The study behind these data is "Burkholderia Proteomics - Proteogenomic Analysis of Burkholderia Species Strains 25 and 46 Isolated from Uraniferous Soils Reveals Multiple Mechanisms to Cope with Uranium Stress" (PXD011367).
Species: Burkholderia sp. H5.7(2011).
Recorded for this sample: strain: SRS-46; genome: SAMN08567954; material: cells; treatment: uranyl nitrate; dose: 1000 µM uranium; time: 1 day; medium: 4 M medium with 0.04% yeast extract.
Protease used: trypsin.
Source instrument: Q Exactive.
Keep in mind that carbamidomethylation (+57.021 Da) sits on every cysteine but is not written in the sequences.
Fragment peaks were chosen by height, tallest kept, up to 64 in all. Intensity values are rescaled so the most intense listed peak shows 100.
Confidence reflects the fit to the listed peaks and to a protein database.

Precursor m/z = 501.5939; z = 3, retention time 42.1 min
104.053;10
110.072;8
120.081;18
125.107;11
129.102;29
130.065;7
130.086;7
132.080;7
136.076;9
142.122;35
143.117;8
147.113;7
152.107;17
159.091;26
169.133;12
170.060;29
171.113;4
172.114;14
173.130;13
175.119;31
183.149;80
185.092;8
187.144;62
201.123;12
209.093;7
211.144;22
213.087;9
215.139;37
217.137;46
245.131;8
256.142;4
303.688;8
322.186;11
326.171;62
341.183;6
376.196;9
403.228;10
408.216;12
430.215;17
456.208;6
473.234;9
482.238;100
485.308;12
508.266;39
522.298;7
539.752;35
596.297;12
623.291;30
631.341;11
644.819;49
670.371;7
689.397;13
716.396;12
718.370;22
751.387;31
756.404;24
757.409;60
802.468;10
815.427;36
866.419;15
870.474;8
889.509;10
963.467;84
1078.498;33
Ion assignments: imm(F) (120.081), imm(W) (159.091), y1 (175.119), int. PI-28 (183.149), int. DP-28 (185.092), a2 (187.144), int. PI (211.144), int. DP (213.087), b2 (215.139), y2 (322.186), int. PID (326.171), int. PDK (341.183), y5^2+ (376.196), y10^3+ (430.215), int. DPDK (456.208), y7-18^2+ (473.234), y7^2+ (482.238), y3 (508.266), b5-18 (522.298), y8^2+ (539.752), y9^2+ (596.297), y4 (623.291), y10^2+ (644.819), y5 (751.387), y6 (866.419), y7 (963.467), y8 (1078.498)
Peptide call: LTPIDPDKDWFR (99%)
Modifications: none; Chemical formula: C70H103N17O20; Precursor error: +2.2 ppm; Bonds covered: 10 of 11; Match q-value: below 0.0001; Precursor neutral mass: 1501.760 Da; Stretches of unproven order: L1-T2